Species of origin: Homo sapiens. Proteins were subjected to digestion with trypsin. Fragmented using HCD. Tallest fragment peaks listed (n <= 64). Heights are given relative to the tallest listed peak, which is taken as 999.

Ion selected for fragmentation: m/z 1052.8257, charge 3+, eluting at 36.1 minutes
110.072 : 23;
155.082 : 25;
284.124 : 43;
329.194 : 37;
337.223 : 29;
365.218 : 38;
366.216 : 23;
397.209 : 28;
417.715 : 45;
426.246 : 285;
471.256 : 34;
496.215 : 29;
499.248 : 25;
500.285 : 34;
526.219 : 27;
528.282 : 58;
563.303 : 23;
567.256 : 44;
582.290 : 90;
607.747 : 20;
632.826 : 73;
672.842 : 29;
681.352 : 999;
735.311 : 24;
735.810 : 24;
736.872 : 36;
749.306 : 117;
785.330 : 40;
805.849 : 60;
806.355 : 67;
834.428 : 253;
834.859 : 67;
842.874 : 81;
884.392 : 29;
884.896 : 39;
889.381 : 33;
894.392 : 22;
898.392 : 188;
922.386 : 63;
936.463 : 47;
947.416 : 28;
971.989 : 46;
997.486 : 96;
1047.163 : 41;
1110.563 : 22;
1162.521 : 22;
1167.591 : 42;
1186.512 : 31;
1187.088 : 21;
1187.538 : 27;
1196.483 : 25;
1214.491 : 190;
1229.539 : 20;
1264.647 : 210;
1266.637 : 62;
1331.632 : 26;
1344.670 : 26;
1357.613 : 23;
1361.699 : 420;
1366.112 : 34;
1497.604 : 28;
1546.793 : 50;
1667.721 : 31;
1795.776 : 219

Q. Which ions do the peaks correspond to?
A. 329.194 -> y3 +PGR, 426.246 -> y4 +P, 563.303 -> y5 +H, 834.428 -> y8 +PSS, 417.715 -> y8²⁺, 997.486 -> y9 +Y, 499.248 -> y9²⁺, 1110.563 -> y10 +L, 1167.591 -> y11 +G, 1264.647 -> y12 +P, 632.826 -> y12²⁺, 1361.699 -> y13 +P, 681.352 -> y13²⁺, 1546.793 -> y15 +GQ, 971.989 -> y19²⁺, 496.215 -> b5, 567.256 -> b6 +A, 785.330 -> b8 +SM, 922.386 -> b9 +H, 526.219 -> b10²⁺ +E, 1214.491 -> b11 +Y, 607.747 -> b11²⁺, 1497.604 -> b14 +PGE, 749.306 -> b14²⁺, 805.849 -> b15²⁺ +L, 1667.721 -> b16 +G, 1795.776 -> b17 +Q, 898.392 -> b17²⁺, 1366.112 -> b26²⁺, 1344.670 -> y13-NH3, 672.842 -> y13-NH3²⁺, 736.872 -> y14-NH3²⁺, 155.082 -> b2-H2O, 1196.483 -> b11-H2O, 889.381 -> b17-H2O²⁺, 1357.613 -> b26-NH3²⁺, 894.392 -> a9, 1047.163 -> parent-NH3³⁺, 284.124 -> int(PGE), 365.218 -> int(PPGL), 397.209 -> int(PGEL), 528.282 -> int(PPGLY), 582.290 -> int(PGELGQ), 110.072 -> immonium H, 806.355 -> b15²⁺ isotope

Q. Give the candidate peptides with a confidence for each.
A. ATGEHASMHEYPGELGQPPGLYPSSHPPGR (near certain)

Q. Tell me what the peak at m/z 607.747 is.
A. m/z 607.747 is labelled b11²⁺, which refers to the first 11 residues (ATGEHASMHEY), charge 2+.

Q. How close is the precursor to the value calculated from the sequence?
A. The calculated m/z is 1052.8246, so the error is +1.1 ppm.

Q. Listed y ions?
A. y3, y4, y5, y8, y9, y10, y11, y12, y13, y15 and y19.